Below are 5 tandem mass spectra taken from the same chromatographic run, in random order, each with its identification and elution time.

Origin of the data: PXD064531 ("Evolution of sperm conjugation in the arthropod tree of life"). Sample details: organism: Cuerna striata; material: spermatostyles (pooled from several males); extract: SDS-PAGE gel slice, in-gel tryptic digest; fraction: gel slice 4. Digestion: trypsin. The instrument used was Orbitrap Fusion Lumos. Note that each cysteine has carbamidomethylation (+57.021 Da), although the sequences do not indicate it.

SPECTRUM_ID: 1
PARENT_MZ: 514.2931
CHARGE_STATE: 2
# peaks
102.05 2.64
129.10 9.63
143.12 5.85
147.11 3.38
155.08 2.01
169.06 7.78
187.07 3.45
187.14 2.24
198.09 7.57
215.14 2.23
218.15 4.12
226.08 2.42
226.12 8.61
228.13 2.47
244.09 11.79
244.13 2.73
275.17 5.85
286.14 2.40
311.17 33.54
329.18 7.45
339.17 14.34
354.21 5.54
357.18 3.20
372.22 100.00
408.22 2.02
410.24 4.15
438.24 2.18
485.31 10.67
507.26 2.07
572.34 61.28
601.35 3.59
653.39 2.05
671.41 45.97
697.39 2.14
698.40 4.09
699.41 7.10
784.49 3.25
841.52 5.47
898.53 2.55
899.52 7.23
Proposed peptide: EGGLVSLPGAK
Assignment confidence: confident, 99%
Other candidates: nothing close
Peak labels:
m/z 372.22: y(4)
m/z 572.34: y(6)
m/z 671.41: y(7)
m/z 339.17: b(4)-H2O
m/z 244.09: b(3)
m/z 485.31: y(5)
m/z 129.10: y(1)-H2O
m/z 226.12: int. PGA
m/z 169.06: b(2)-H2O
m/z 329.18: a(4)
m/z 275.17: y(3)
m/z 354.21: y(4)-H2O
m/z 841.52: y(9)
m/z 218.15: y(2)
m/z 187.07: b(2)
m/z 147.11: y(1)
m/z 784.49: y(8)
m/z 357.18: b(4)
m/z 102.05: a(1)
m/z 898.53: y(10)
m/z 228.13: int. GGL
m/z 226.08: b(3)-H2O
m/z 438.24: b(5)-H2O
m/z 653.39: y(7)-H2O
m/z 155.08: int. PG
tR = 63.5 min

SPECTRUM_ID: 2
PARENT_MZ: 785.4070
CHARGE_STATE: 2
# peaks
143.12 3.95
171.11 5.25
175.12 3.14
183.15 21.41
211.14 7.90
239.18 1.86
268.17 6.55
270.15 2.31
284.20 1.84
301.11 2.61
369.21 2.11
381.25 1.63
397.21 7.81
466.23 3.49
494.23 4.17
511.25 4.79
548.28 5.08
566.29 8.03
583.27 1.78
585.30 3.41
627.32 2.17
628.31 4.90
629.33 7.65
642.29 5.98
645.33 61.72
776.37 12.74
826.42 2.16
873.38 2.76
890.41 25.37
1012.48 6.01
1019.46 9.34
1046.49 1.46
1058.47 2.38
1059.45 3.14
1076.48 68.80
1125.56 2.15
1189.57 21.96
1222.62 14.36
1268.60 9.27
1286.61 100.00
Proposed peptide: GLIPLGENMPGGTASR
Assignment confidence: confident, 99%
Other candidates: nothing close
Peak labels:
m/z 1286.61: y(13)
m/z 1076.48: y(11)
m/z 645.33: y(7)
m/z 890.41: y(9)
m/z 1189.57: y(12)
m/z 183.15: int. IP-CO
m/z 776.37: y(8)
m/z 1019.46: y(10)
m/z 1268.60: y(13)-H2O
m/z 211.14: int. IP
m/z 397.21: int. PLGE
m/z 268.17: int. PLG
m/z 642.29: int. PLGENM
m/z 171.11: b(2)
m/z 548.28: y(6)
m/z 628.31: y(7)-NH3
m/z 511.25: int. PLGEN
m/z 143.12: a(2)
m/z 1059.45: y(11)-NH3
m/z 175.12: y(1)
m/z 873.38: y(9)-NH3
m/z 301.11: int. GEN
m/z 1058.47: y(11)-H2O
m/z 627.32: y(7)-H2O
m/z 284.20: b(3)
m/z 381.25: b(4)
tR = 79.4 min

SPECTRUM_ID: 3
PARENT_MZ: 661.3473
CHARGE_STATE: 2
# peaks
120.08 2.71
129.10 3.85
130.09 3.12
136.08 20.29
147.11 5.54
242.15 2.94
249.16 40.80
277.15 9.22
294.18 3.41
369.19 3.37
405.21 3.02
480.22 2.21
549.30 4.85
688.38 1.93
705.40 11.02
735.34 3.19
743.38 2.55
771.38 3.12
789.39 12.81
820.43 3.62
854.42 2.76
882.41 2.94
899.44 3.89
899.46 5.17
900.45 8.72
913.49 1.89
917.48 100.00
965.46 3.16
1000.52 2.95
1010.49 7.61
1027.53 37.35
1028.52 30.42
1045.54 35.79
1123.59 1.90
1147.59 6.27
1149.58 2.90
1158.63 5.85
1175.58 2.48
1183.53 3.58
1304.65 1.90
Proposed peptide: YIQPDRPASFK
Assignment confidence: confident, 99%
Other candidates: nothing close
Peak labels:
m/z 917.48: y(8)
m/z 249.16: a(2)
m/z 1027.53: y(9)-H2O
m/z 1045.54: y(9)
m/z 1028.52: b(9)
m/z 136.08: imm(Y)
m/z 705.40: y(6)
m/z 277.15: b(2)
m/z 1147.59: a(10)
m/z 1158.63: y(10)
m/z 147.11: y(1)
m/z 549.30: y(5)
m/z 129.10: y(1)-H2O
m/z 820.43: y(7)
m/z 294.18: y(2)
m/z 369.19: int. PDR
m/z 130.09: y(1)-NH3
m/z 405.21: b(3)
m/z 1000.52: a(9)
m/z 242.15: int. IQ
m/z 120.08: imm(F)
m/z 1175.58: b(10)
m/z 688.38: y(6)-NH3
tR = 46.6 min

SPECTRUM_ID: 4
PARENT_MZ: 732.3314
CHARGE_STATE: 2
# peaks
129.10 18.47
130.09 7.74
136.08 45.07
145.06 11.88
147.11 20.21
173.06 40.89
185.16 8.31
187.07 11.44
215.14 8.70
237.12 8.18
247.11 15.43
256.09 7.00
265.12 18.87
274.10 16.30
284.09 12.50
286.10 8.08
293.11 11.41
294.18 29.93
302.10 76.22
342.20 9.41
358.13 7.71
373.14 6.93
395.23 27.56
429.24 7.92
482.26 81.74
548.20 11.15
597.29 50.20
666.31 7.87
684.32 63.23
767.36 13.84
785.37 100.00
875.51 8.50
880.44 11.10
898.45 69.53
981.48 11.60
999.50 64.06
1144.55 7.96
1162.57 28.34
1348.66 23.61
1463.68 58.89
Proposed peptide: DGEYTLTSN[Deamidated]STFK
Assignment confidence: confident, 99%
Other candidates: nothing close
Peak labels:
m/z 785.37: y(7)
m/z 482.26: y(4)
m/z 302.10: b(3)
m/z 898.45: y(8)
m/z 999.50: y(9)
m/z 684.32: y(6)
m/z 597.29: y(5)
m/z 136.08: imm(Y)
m/z 173.06: b(2)
m/z 294.18: y(2)
m/z 1162.57: y(10)
m/z 395.23: y(3)
m/z 147.11: y(1)
m/z 265.12: int. YT
m/z 129.10: y(1)-H2O
m/z 274.10: a(3)
m/z 247.11: int. YT-H2O
m/z 767.36: y(7)-H2O
m/z 284.09: b(3)-H2O
m/z 145.06: a(2)
m/z 981.48: y(9)-H2O
m/z 187.07: int. GE
m/z 293.11: int. EY
m/z 548.20: b(5)-H2O
m/z 880.44: y(8)-H2O
m/z 215.14: int. TL
m/z 237.12: int. YT-CO
m/z 1144.55: y(10)-H2O
m/z 666.31: y(6)-H2O
m/z 130.09: y(1)-NH3
tR = 68.6 min

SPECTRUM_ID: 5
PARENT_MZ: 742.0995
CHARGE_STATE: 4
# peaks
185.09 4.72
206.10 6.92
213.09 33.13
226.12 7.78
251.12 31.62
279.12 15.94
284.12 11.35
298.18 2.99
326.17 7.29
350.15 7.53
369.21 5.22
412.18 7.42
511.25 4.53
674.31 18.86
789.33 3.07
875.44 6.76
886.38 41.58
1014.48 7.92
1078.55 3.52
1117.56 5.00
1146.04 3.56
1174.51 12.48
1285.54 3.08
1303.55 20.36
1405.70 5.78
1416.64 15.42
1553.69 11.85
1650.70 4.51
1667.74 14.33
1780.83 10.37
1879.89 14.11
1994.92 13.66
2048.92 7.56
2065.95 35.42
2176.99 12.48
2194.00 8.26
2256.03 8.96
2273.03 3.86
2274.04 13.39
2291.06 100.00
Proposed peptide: MFAPDIPQADVINHLECKPDTTHCR
Assignment confidence: confident, 99%
Other candidates: nothing close
Peak labels:
m/z 2291.06: y(19)
m/z 886.38: y(7)
m/z 2065.95: y(17)
m/z 213.09: int. PD
m/z 251.12: a(2)
m/z 1303.55: y(10)
m/z 674.31: y(5)
m/z 279.12: b(2)
m/z 1416.64: y(11)
m/z 1667.74: y(13)
m/z 1879.89: y(15)
m/z 1994.92: y(16)
m/z 1174.51: y(9)
m/z 2176.99: y(18)-NH3
m/z 1553.69: y(12)
m/z 284.12: int. APD
m/z 1780.83: y(14)
m/z 2194.00: y(18)
m/z 1014.48: y(8)
m/z 226.12: int. PQ
m/z 2048.92: y(17)-NH3
m/z 350.15: b(3)
m/z 412.18: int. PQAD
m/z 326.17: int. PDI
m/z 185.09: int. PD-CO
m/z 511.25: int. PQADV
m/z 1146.04: y(19)^2
m/z 1285.54: y(10)-H2O
m/z 789.33: y(6)
tR = 78.4 min